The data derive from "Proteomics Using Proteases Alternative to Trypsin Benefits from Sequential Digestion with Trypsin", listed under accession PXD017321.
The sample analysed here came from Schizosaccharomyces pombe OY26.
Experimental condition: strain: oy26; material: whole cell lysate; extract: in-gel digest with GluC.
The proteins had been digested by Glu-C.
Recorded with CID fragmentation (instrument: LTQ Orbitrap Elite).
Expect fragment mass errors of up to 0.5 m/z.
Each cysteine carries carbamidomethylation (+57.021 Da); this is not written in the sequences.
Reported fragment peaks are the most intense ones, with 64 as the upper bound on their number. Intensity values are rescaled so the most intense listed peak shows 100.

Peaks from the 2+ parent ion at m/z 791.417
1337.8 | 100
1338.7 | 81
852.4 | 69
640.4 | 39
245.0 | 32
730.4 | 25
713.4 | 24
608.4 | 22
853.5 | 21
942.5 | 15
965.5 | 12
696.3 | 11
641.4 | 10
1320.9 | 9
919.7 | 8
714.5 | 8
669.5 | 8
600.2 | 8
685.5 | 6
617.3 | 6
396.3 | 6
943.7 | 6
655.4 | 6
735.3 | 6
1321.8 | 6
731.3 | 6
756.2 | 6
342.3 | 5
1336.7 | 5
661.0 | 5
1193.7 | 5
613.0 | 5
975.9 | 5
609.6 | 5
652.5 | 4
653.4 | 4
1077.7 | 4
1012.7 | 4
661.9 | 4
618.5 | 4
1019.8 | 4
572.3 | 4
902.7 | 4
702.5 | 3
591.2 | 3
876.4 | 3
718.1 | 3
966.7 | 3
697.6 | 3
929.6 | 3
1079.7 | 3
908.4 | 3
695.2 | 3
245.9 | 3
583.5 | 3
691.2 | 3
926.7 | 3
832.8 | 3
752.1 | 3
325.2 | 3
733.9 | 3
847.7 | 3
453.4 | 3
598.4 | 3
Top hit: IFQNNLPDPKGIPE
Reliability: 99%
Lower-ranked matches: none in contention
Modified residues: none
Theoretical neutral mass: 1580.8199 Da
Share of listed intensity explained: 70%
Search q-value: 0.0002
Assigned peaks:
245.0  y2
640.4  y6
852.4  y8
965.5  y9
1079.7  y10
1193.7  y11
617.3  b5
730.4  b6
942.5  b8
1337.8  b12
600.2  b5-17
713.4  b6-17
1320.9  b12-17
702.5  a6
641.4  y6+i
714.5  b6-17+i
731.3  b6+i
853.5  y8+i
943.7  b8+i
966.7  y9+i
1338.7  b12+i